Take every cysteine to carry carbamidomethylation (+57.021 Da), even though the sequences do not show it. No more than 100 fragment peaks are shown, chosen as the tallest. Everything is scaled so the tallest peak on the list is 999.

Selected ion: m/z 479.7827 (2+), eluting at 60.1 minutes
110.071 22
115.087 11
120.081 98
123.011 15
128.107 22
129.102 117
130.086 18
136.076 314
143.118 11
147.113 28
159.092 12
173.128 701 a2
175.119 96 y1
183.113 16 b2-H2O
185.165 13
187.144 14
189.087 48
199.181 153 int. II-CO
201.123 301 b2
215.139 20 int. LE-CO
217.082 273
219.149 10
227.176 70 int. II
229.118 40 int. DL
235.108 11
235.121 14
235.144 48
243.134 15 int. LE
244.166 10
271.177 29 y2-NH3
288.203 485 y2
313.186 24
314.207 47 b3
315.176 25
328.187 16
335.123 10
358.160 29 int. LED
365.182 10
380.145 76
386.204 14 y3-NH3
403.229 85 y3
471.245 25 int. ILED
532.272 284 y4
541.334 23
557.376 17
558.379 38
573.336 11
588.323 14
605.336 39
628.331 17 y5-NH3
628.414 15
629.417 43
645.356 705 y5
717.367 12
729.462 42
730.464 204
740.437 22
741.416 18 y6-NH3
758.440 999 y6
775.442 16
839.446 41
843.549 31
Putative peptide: SIILEDLR
Confidence: 99%
Could also be: none in contention
Modified residues: none
Formula: C42H75N11O14
Calculated monoisotopic mass: 957.5495 Da
Precursor neutral mass: 957.551 Da
Residues the ladder does not order: S1-I2

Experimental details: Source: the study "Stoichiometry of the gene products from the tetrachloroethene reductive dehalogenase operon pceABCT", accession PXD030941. The proteins were cleaved with trypsin. The data come from Orbitrap Exploris 480.